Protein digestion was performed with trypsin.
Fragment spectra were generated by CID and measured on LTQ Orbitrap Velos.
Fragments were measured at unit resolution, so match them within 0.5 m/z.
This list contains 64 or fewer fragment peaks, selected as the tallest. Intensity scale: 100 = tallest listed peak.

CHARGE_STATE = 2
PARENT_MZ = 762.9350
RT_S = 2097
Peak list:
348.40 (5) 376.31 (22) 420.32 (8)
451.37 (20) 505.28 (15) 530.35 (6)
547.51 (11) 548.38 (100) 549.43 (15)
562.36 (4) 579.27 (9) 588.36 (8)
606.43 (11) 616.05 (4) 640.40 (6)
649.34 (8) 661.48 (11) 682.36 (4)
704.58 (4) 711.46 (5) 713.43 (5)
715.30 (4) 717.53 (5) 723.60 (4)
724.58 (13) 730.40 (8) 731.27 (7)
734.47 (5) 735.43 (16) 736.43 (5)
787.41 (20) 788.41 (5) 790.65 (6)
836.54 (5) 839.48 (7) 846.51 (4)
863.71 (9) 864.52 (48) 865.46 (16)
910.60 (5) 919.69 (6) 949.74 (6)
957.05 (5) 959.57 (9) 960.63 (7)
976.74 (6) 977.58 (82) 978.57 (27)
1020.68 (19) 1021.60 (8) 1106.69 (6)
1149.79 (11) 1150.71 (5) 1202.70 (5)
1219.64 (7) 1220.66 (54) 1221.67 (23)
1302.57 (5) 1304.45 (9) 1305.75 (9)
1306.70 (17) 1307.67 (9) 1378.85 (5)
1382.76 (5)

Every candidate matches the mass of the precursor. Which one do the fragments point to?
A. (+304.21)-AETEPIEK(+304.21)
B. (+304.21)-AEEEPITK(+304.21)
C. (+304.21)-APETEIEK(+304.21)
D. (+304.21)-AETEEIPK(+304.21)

Answer: D

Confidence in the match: very strong
Annotated peaks: 348.40 is a1, 376.31 is b1, 451.37 is y1, 505.28 is b2, 530.35 is y2-H2O, 548.38 is y2, 549.43 is y2 13C, 588.36 is b3-H2O, 606.43 is b3, 661.48 is y3, 717.53 is b4-H2O, 735.43 is b4, 736.43 is b4 13C, 790.65 is y4, 836.54 is a5, 846.51 is b5-H2O, 864.52 is b5, 865.46 is b5 13C, 919.69 is y5, 959.57 is b6-H2O, 960.63 is b6-H2O 13C, 977.58 is b6, 978.57 is b6 13C, 1020.68 is y6, 1021.60 is y6 13C, 1149.79 is y7, 1150.71 is y7 13C